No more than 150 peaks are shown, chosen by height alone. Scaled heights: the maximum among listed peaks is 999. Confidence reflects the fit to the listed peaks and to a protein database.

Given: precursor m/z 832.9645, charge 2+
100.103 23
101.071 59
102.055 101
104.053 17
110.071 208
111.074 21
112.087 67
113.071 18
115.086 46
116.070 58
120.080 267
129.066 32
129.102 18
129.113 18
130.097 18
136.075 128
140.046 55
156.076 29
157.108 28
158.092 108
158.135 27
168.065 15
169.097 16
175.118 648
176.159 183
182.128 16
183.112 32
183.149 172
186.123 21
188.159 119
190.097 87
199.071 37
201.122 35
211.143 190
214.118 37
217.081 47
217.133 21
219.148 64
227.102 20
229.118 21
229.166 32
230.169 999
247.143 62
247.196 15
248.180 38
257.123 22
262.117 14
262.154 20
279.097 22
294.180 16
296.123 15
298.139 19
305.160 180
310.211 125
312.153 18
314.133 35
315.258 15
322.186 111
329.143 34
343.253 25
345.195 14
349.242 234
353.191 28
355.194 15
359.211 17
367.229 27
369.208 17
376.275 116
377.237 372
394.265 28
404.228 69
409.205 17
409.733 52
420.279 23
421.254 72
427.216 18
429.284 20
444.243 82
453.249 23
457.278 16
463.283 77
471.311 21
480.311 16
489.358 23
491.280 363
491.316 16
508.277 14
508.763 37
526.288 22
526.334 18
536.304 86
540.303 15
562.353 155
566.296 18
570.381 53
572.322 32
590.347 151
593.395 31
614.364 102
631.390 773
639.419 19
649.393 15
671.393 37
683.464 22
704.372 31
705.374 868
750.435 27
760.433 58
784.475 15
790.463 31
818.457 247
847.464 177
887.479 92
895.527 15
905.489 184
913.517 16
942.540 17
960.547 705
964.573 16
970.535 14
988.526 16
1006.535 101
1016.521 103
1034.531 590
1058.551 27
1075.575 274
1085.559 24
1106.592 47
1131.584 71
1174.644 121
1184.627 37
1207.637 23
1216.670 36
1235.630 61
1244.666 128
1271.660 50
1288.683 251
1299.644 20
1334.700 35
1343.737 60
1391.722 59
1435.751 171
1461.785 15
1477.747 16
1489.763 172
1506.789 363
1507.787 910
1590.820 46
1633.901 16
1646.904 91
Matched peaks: 175.12 [y_1]; 322.19 [y_2]; 421.25 [y_3]; 631.39 [y_5]; 760.43 [y_6]; 847.46 [y_7]; 960.55 [y_8]; 1075.58 [y_9]; 1174.64 [y_10]; 1288.68 [y_11]; 377.24 [b_1]; 491.28 [b_2]; 590.35 [b_3]; 705.37 [b_4]; 818.46 [b_5]; 905.49 [b_6]; 1034.53 [b_7]; 1131.58 [b_8]; 1244.67 [b_9]; 1343.74 [b_10]; 157.11 [y_1-H2O]; 158.09 [y_1-NH3]; 305.16 [y_2-NH3]; 404.23 [y_3-NH3]; 614.36 [y_5-NH3]; 942.54 [y_8-H2O]; 1058.55 [y_9-NH3]; 1271.66 [y_11-NH3]; 887.48 [b_6-H2O]; 1016.52 [b_7-H2O]; 349.24 [a_1]; 463.28 [a_2]; 562.35 [a_3]; 790.46 [a_5]; 1006.54 [a_7]; 1216.67 [a_9]; 183.11 [internal IS-H2O]; 183.15 [internal PI-CO]; 186.12 [internal NV-CO]; 199.07 [internal SE-H2O]; 201.12 [internal IS]; 211.14 [internal PI]; 214.12 [internal NV]; 217.08 [internal SE]; 219.15 [internal VF-CO]; 227.10 [internal EP]; 229.12 [internal DI]; 247.14 [internal VF]; 296.12 [internal SEP-H2O]; 310.21 [internal PIV]; 314.13 [internal SEP]; 329.14 [internal NVD]; 427.22 [internal ISEP]; 457.28 [internal PIVF]; 102.06 [Imm-E]; 112.09 [Imm-R-NH3]; 120.08 [Imm-F]; 129.11 [Imm-R]; 230.17 [cleaved tag]
Candidates:
* (tmt)-FNVDISEPIVFR, probability 0.99
Modified residues: a TMT 6/10/11-plex tag on the N-terminus; Elemental formula: C75[13C]4H122N17[15N]O21; Precursor mass error: +0.5 ppm; Share of listed intensity explained: 68%; Bond coverage: 11 of 11; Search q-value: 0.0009; Taxon: Nematostella vectensis; Peptide ends: one end was not made by the enzyme

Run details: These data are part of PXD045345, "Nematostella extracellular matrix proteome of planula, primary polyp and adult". Sampled organism(s): Nematostella vectensis. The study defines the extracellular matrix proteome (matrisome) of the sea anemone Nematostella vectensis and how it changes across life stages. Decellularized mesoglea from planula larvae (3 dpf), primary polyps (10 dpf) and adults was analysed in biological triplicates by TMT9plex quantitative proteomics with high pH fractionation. The digest was prepared with trypsin. Instrument used: Q Exactive.